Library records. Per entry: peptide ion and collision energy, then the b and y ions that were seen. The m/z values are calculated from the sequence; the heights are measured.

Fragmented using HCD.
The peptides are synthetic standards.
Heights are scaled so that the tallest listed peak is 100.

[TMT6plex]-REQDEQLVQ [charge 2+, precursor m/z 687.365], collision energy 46
BEGIN PEAKS
147.076   56 (y1)
246.145   8 (y2)
379.703   100 (b4²⁺)
386.271   10 (b1)
444.225   43 (b5²⁺)
508.254   35 (b6²⁺)
515.314   14 (b2)
643.372   6 (b3)
758.399   70 (b4)
887.442   50 (b5)
1015.501   33 (b6)
1128.585   4 (b7)
END PEAKS

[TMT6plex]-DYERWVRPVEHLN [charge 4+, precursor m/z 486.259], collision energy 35
BEGIN PEAKS
133.061   31 (y1)
246.145   6 (y2)
345.197   19 (b1)
383.204   2 (y3)
397.206   10 (b4²⁺)
412.223   4 (b7³⁺)
477.596   5 (b9³⁺)
490.245   2 (b5²⁺)
508.260   5 (b2)
520.610   96 (b10³⁺)
539.780   2 (b6²⁺)
566.297   100 (b11³⁺)
603.991   6 (b12³⁺)
611.315   1 (y5)
617.830   2 (b7²⁺)
637.303   5 (b3)
708.367   2 (y6)
715.891   1 (b9²⁺)
780.412   13 (b10²⁺)
848.941   4 (b11²⁺)
END PEAKS

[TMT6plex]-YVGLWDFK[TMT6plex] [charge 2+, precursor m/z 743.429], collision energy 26
BEGIN PEAKS
376.276   12 (y1)
393.234   32 (b1)
492.302   32 (b2)
523.344   100 (y2)
549.323   11 (b3)
638.371   17 (y3)
662.407   21 (b4)
824.450   21 (y4)
848.487   13 (b5)
937.534   5 (y5)
963.514   93 (b6)
994.556   38 (y6)
1093.624   29 (y7)
1110.582   7 (b7)
END PEAKS

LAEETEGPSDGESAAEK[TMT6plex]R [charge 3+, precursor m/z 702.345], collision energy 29
BEGIN PEAKS
175.119   7 (y1)
185.128   22 (b2)
266.692   3 (y2²⁺)
314.171   10 (b3)
366.732   2 (y4²⁺)
443.214   4 (b4)
445.766   5 (y6²⁺)
532.377   3 (y2)
538.799   27 (y8²⁺)
544.261   4 (b5)
596.312   7 (y9²⁺)
639.828   5 (y10²⁺)
673.304   3 (b6)
688.354   48 (y11²⁺)
716.865   100 (y12²⁺)
781.386   42 (y13²⁺)
831.910   41 (y14²⁺)
896.432   23 (y15²⁺)
960.953   18 (y16²⁺)
996.471   6 (y17²⁺)
1076.590   2 (y8)
END PEAKS

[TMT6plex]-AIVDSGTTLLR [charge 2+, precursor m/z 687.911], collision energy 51
BEGIN PEAKS
175.119   81 (y1)
288.203   10 (y2)
301.207   100 (b1)
401.287   6 (y3)
414.291   65 (b2)
502.335   4 (y4)
513.360   27 (b3)
628.387   51 (b4)
660.404   2 (y6)
715.419   12 (b5)
747.436   14 (y7)
772.440   13 (b6)
862.463   1 (y8)
873.488   3 (b7)
END PEAKS

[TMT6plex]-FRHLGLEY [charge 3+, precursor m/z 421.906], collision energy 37
BEGIN PEAKS
182.081   45 (y1)
267.173   5 (b2²⁺)
335.703   18 (b3²⁺)
377.239   3 (b1)
392.245   20 (b4²⁺)
420.756   100 (b5²⁺)
477.298   22 (b6²⁺)
533.340   13 (b2)
541.819   10 (b7²⁺)
670.399   3 (b3)
783.483   1 (b4)
840.504   12 (b5)
953.588   2 (b6)
END PEAKS

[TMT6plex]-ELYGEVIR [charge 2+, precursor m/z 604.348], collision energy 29
BEGIN PEAKS
175.119   100 (y1)
288.203   4 (y2)
359.213   39 (b1)
387.271   50 (y3)
472.297   19 (b2)
573.336   13 (y5)
635.360   23 (b3)
692.382   12 (b4)
736.399   23 (y6)
821.424   81 (b5)
849.483   32 (y7)
920.493   72 (b6)
1033.577   44 (b7)
END PEAKS

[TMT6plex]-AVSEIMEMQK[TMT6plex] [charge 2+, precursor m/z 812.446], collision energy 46
BEGIN PEAKS
301.207   100 (b1)
376.276   31 (y1)
400.276   45 (b2)
487.308   42 (b3)
504.334   11 (y2)
616.350   84 (b4)
635.375   9 (y3)
729.434   28 (b5)
764.417   5 (y4)
860.475   11 (b6)
895.458   4 (y5)
989.518   8 (b7)
1008.542   1 (y6)
END PEAKS

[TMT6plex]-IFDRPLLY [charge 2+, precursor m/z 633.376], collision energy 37
BEGIN PEAKS
182.081   16 (y1)
295.165   19 (y2)
343.254   42 (b1)
381.229   36 (b4²⁺)
408.249   2 (y3)
429.755   6 (b5²⁺)
486.297   21 (b6²⁺)
490.323   28 (b2)
505.302   11 (y4)
542.839   25 (b7²⁺)
605.350   100 (b3)
661.403   61 (y5)
761.451   9 (b4)
776.430   7 (y6)
858.503   16 (b5)
923.499   39 (y7)
971.588   4 (b6)
END PEAKS

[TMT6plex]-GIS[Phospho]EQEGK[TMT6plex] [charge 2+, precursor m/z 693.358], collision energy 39
BEGIN PEAKS
287.192   91 (b1)
376.276   64 (y1)
400.276   51 (b2)
433.297   100 (y2)
562.340   35 (y3)
690.398   36 (y4)
819.441   24 (y5)
END PEAKS